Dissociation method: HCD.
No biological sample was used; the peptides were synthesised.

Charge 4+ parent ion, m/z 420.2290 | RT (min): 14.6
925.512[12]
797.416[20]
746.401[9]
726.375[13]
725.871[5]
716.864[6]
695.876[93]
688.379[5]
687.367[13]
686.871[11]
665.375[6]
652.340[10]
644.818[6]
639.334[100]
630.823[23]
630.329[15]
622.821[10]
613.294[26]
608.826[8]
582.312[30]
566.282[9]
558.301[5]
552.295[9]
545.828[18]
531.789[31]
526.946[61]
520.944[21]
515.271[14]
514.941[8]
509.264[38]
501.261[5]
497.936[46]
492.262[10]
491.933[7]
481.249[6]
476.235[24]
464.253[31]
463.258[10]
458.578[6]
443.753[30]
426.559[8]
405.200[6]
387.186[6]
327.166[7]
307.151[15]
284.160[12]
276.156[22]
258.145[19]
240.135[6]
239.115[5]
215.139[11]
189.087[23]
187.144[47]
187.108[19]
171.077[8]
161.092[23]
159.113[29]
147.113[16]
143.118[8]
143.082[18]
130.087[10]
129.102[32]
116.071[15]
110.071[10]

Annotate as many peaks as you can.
{"110.071": "immonium H", "129.102": "y1-H2O", "130.087": "y1-NH3", "147.113": "y1", "159.113": "a2", "161.092": "int. ST-CO", "171.077": "int. ST-H2O", "187.108": "b2", "187.144": "int. TL-CO", "189.087": "int. ST", "215.139": "int. TL", "239.115": "int. TH", "258.145": "y2-H2O", "276.156": "y2", "307.151": "y5++", "387.186": "y3-H2O", "405.200": "y3", "426.559": "y11+++", "463.258": "y8++", "464.253": "y12+++", "476.235": "y4", "481.249": "int. NTHK", "497.936": "y13+++", "526.946": "y14+++", "531.789": "y9++", "582.312": "y10++", "613.294": "y5", "630.329": "y11-H2O++", "630.823": "y11-NH3++", "639.334": "y11++", "686.871": "y12-H2O++", "687.367": "y12-NH3++", "695.876": "y12++", "726.375": "y6", "746.401": "y13++", "797.416": "y7", "925.512": "y8"}

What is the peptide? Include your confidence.
VSTLNTHKAIHAEEK [0.99]